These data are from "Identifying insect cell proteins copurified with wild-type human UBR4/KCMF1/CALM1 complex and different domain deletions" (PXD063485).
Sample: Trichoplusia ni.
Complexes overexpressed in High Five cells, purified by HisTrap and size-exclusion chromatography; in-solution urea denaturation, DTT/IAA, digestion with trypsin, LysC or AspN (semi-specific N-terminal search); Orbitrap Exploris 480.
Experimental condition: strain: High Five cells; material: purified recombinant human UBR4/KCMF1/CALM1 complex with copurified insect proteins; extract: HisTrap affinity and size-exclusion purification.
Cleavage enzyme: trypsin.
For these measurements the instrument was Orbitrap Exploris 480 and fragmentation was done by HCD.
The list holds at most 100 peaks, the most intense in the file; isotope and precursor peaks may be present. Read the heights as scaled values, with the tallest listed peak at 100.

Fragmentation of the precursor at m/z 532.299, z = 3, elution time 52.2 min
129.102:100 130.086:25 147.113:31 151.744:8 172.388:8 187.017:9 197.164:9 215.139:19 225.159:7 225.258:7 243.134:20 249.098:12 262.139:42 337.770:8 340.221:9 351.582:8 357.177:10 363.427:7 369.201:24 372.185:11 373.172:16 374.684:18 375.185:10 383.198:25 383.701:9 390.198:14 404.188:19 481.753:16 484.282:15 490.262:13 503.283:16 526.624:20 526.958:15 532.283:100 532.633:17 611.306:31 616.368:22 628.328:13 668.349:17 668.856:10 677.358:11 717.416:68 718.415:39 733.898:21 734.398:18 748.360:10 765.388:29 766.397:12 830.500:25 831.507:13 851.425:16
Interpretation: KLEEQHITLLQDK
Confidence: 0.99
Runners-up: none in contention
Mods: none; Formula: C70H119N19O23; Share of listed intensity explained: 75%; Bonds covered: 10 of 12; From protein: Uncharacterized protein LOC113503122 (LOC113503122, A0A7E5WK74); Organism: Trichoplusia ni; Measured neutral mass: 1593.875 Da; Residues whose order the peaks leave open: E3-Q5
Fragment assignments:
mz,ion
129.102,y1-H2O
717.416,y6
262.139,y2
718.415,y6 M+1
611.306,b5-NH3
147.113,y1
765.388,b6
383.198,b6^2+
830.500,y7
130.086,y1-NH3
616.368,y5
733.898,y12^2+
243.134,LE internal
526.624,precursor-NH3^3+
215.139,IT internal
374.684,b6-NH3^2+
734.398,y12^2+ M+1
668.349,y11-H2O^2+
481.753,b8-NH3^2+
503.283,y4
373.172,y3-NH3
484.282,y8^2+
526.958,precursor-NH3^3+ M+1
390.198,y3
831.507,y7 M+1
490.262,b8^2+
628.328,b5
766.397,b6 M+1
677.358,y11^2+
372.185,y3-H2O
357.177,LQD internal
748.360,b6-NH3
668.856,y11-H2O^2+ M+1
375.185,b6-NH3^2+ M+1
383.701,b6^2+ M+1
225.159,b2-NH3